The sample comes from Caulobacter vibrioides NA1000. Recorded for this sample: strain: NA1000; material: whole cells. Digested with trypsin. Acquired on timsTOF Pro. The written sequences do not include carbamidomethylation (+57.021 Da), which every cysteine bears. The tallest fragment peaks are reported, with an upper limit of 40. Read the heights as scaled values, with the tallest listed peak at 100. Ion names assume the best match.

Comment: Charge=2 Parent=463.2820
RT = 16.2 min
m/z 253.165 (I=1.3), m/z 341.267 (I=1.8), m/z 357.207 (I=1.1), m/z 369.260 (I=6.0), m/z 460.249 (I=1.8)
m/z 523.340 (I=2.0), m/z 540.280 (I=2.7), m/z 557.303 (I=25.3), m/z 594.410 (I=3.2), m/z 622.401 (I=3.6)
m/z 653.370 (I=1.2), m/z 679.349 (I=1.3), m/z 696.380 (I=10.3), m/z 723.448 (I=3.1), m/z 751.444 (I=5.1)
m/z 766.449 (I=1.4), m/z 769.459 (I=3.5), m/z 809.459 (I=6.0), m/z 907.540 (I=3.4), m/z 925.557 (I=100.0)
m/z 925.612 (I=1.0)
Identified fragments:
460.25: y4
557.30: y5
357.21: y6^2+
369.26: b3
622.40: b6
751.44: b7
540.28: y5-NH3
696.38: y6-NH3
809.46: y7-NH3
253.17: b5-H2O^2+
341.27: a3
594.41: a6
723.45: a7
925.56: prec
Best match: VLRPGVER
Chance of being right: 99%
Modified residues: none
Formula: C40H72N14O11
Monoisotopic mass: 924.5505 Da
Intensity explained: 93%
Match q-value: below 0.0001
Species: Caulobacter vibrioides
Stretches of unproven order: V1-L2, G5-V6